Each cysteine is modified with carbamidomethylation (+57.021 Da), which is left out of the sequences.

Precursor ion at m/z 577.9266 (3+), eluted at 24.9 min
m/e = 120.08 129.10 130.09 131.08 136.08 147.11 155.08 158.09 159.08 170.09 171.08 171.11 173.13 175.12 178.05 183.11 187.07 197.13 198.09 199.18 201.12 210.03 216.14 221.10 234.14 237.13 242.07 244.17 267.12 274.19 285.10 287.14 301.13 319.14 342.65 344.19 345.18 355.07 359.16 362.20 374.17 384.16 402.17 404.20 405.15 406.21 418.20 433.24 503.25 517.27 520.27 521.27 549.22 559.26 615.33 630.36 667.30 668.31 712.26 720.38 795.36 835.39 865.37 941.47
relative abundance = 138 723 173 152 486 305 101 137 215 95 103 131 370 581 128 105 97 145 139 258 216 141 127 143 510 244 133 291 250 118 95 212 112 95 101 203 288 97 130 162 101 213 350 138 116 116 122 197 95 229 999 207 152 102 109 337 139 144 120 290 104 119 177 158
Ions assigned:
147.11  y1 +K
234.14  y2 +S
362.20  y3 +Q
433.24  y4 +A
520.27  y5 +S
720.38  y7 +SI
835.39  y8 +D
418.20  y8^2+
402.17  b3 +TYH
549.22  b4 +M[+15.9949]
712.26  b5 +Y
129.10  y1-18
130.09  y1-17
216.14  y2-18
344.19  y3-18
345.18  y3-17
503.25  y5-17
615.33  y6-18
384.16  b3-18
405.15  b6-17^2+
237.13  a2
374.17  a3
131.08  int. SA-28
159.08  int. SA
173.13  int. SI-28
183.11  int. SI-18
187.07  int. AD
201.12  int. SI
285.10  int. HM[+15.9949]
287.14  int. SAQ
301.13  int. YH
136.08  imm. Y
521.27  y5 M+1
Suggested sequence: TYHM[+15.9949]YNADSISAQSK
Confidence: almost certain, 99%
Molecular formula: C73H110N20O27S; Share of listed intensity explained: 61%; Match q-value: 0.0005; Protein match: SLIT-ROBO Rho GTPase-activating protein 2 (Srgap2, Q91Z67); Organism: Mus musculus; Order not fixed by the main ion series: T1-H3, N6-A7, S9-I10

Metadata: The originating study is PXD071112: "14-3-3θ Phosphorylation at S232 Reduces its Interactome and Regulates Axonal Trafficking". Source organism: Mus musculus. Conditions of this sample: material: cerebral cortex; genotype: 14-3-3θ S232A knock-in; sex: male; time: 3 months of age; extract: anti-14-3-3θ immunoprecipitation. The proteins underwent trypsin digestion. Measured on LTQ Orbitrap Velos (HCD).